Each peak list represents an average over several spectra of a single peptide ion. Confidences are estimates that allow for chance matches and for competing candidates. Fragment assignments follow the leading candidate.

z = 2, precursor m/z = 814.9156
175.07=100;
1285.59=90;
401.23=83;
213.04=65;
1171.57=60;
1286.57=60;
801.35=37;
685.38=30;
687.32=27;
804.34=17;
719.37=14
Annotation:
m/z 175.07: y(1)
m/z 401.23: y(3)
m/z 1171.57: y(10)
m/z 1285.59: y(11)
m/z 213.04: b(2)-H2O
m/z 1286.57: y(11) 13C
Call: ETINENQNGDILIR
Confidence: probable, 90%
Runners-up: none close
PTMs: none
Calculated monoisotopic mass: 1627.8166 Da
Share of listed intensity explained: 79%
Order taken from the database: E1-I3, E5-I11

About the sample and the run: This sample is of Zea mays origin. Peptides were fragmented with HCD. Low-resolution MS/MS; allow 0.5 m/z on fragment masses.